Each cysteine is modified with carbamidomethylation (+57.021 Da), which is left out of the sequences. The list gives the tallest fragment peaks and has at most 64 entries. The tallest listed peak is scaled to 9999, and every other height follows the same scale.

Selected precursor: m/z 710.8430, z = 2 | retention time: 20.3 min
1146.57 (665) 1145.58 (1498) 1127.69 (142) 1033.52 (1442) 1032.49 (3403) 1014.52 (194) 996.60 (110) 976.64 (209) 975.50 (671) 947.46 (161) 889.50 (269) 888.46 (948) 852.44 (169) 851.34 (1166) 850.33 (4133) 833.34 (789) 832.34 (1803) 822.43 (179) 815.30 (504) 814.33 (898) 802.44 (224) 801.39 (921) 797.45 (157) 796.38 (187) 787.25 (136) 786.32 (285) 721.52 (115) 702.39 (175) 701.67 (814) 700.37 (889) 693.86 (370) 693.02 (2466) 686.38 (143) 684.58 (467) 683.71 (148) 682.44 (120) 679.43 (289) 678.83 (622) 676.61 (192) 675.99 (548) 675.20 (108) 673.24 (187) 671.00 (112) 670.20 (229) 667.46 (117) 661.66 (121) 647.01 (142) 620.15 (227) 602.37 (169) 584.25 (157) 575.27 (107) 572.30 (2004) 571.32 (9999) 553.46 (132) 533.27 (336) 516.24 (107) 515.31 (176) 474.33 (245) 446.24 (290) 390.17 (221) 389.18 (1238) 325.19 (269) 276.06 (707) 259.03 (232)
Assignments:
259.03 b(2)-NH3
276.06 b(2)
389.18 b(3)
390.17 b(3) isotope
446.24 b(4)
474.33 y(4)
533.27 b(5)
571.32 y(5)
572.30 y(5) isotope
620.15 b(6)
700.37 y(6)
701.67 precursor-H2O++
801.39 y(7)
802.44 y(7) isotope
832.34 b(8)-H2O
850.33 b(8)
851.34 b(8) isotope
888.46 y(8)
889.50 y(8) isotope
947.46 b(9)
975.50 y(9)
976.64 y(9) isotope
1032.49 y(10)
1033.52 y(10) isotope
1145.58 y(11)
1146.57 y(11) isotope
Proposed sequence: M(+15.99)QIGSSTEPPTTR
Estimated probability: 99%
PTMs: oxidation on M1 | Formula: C57H97N17O23S | Monoisotopic mass: 1419.6664 Da | Precursor mass error: +3.6 ppm | Share of listed intensity explained: 75% | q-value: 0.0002 | From protein: Trehalose monomycolate exporter MmpL3 (mmpL3, P9WJV5) | Order not shown by the fragments: M1-Q2, P10-R13

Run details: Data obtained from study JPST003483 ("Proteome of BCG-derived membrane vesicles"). Derived from Mycobacterium tuberculosis variant bovis BCG. Experimental condition: strain: BCG; material: membrane vesicles; extract: SDS-PAGE in-gel tryptic digest. The peptides result from digestion with trypsin. The instrument in this experiment was LTQ Orbitrap Velos Pro. Low-resolution MS/MS; allow 0.5 m/z on fragment masses.